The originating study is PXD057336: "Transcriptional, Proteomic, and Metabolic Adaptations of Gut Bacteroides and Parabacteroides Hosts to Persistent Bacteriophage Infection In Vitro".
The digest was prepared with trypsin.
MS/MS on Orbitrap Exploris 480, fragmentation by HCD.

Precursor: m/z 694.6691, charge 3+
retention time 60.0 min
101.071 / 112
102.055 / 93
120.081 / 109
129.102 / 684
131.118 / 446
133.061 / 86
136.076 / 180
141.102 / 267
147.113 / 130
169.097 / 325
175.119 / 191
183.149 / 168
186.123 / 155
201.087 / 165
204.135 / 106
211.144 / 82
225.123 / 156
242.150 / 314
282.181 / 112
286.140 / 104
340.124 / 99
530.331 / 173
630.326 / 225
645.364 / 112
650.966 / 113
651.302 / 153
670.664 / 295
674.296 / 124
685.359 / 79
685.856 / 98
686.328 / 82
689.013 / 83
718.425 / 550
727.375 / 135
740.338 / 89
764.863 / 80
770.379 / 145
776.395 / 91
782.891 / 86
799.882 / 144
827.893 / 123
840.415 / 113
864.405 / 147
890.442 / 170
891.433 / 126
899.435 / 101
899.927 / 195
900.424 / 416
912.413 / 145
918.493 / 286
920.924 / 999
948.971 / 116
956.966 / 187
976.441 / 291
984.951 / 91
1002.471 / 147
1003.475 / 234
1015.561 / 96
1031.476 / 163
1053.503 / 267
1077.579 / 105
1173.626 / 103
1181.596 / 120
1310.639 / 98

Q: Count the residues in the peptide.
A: A total of 17 residues.

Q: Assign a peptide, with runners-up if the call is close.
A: LQGEDTQEKYNMDLIER [good, 90%]

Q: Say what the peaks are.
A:
175.119: y1
530.331: y4
776.395: y6
890.442: y7
1053.503: y8
1181.596: y9
1310.639: y10
770.379: y12^2
827.893: y13^2
920.924: y15^2
984.951: y16^2
242.150: b2
912.413: y15-NH3^2
976.441: y16-NH3^2
225.123: b2-NH3
101.071: Q immonium
102.055: E immonium
136.076: Y immonium